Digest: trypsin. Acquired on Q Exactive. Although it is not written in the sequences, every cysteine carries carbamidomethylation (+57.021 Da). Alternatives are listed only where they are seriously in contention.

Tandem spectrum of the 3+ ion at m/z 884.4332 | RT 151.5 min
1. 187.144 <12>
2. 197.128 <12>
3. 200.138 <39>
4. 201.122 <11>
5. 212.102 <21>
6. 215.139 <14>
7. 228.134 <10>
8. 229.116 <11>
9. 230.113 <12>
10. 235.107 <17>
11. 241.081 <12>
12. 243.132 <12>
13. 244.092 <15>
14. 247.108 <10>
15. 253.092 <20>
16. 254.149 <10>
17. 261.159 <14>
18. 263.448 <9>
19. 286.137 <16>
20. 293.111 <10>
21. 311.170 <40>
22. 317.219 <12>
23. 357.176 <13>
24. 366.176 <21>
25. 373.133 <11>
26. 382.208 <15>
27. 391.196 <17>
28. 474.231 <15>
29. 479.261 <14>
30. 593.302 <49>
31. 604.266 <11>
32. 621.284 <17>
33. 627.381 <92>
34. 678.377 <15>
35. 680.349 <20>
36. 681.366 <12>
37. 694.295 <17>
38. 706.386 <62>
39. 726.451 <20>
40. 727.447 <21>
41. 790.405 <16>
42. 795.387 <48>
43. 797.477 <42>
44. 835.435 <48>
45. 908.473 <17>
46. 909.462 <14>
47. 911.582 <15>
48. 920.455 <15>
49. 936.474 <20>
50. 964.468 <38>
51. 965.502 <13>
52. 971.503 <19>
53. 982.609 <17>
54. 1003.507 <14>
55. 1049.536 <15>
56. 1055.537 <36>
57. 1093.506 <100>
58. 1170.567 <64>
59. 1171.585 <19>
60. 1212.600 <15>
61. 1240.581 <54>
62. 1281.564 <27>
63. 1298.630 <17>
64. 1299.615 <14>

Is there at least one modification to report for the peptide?
Modifications to report: none.

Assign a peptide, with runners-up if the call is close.
DHLLNIEEEFLQDFIDQEYLK
P(correct): 99%

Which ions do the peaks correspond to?
200.14 → int LN-CO
201.12 → int ID-CO
215.14 → int IE-CO
228.13 → int LN
229.12 → int ID
243.13 → int IE
244.09 → int QD
253.09 → b2
261.16 → int FL
293.11 → int EY
357.18 → int NIE
366.18 → b3
373.13 → int DQE
474.23 → b8-NH3^2
479.26 → b4
593.30 → b5
680.35 → y5
706.39 → b6
795.39 → y6
835.44 → b7
908.47 → y7
936.47 → a8
964.47 → b8
1055.54 → y8
1093.51 → b9
1170.57 → y9
1240.58 → b10
1298.63 → y10

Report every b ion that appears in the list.
b2, b3, b4, b5, b6, b7, b8, b9 and b10.

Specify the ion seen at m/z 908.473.
Assignment for m/z 908.473: y7, i.e. the last 7 residues (IDQEYLK), charge 1+.

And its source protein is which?
Vigilin (MEDL_42451, A0A8S3T7P4), residues 1072 to 1092.